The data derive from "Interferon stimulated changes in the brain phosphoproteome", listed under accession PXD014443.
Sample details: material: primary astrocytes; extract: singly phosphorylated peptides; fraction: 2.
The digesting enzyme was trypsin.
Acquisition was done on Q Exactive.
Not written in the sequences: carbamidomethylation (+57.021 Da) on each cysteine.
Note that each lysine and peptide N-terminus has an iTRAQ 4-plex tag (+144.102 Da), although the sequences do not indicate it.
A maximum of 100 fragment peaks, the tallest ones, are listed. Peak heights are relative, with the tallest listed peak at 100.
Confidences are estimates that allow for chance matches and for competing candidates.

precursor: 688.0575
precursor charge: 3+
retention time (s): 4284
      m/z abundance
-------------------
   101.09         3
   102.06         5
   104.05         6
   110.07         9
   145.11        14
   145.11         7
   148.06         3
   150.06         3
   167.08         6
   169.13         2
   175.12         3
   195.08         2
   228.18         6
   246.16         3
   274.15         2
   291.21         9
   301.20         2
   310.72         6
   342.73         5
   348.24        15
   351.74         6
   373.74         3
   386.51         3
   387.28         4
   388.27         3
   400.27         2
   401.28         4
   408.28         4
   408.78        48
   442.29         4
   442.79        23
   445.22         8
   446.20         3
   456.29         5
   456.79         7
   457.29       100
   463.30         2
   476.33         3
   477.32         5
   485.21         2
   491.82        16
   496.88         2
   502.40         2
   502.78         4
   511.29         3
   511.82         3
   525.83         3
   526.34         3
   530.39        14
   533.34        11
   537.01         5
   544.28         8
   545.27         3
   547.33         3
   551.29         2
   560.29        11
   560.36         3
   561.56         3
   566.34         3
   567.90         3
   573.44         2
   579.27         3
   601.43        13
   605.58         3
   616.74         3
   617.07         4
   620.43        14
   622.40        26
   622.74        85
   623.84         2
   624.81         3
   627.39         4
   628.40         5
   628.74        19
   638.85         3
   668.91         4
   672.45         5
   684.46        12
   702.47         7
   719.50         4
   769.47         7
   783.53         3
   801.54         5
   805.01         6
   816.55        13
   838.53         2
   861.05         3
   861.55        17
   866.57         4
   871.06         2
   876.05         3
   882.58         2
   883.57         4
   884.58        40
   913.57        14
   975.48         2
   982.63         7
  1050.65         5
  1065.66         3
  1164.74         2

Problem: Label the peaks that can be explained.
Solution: y5^2 = 408.78 | b6-H3PO4 = 884.58 | b6-H3PO4^2 = 442.79 | y7-H3PO4^2 = 491.82 | y2 = 348.24 | y3 = 620.43 | b2 = 530.39 | b3 = 601.43 | y5 = 816.55 | b4-H2O = 684.46 | y1 = 291.21 | b4 = 702.47 | y7-H3PO4 = 982.63 | y3^2 = 310.72 | b4^2 = 351.74 | b4-H2O^2 = 342.73 | b5 = 801.54 | b5^2 = 401.28 | y4 = 719.50 | b5-H2O = 783.53 | y5-NH3^2 = 400.27 | a2 = 502.40 | a3 = 573.44

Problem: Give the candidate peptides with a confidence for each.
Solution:
  LKATVT[+79.9663]PS[+79.9663]PVKGK, 99%

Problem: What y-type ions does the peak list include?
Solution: y1, y2, y3, y4 and y5.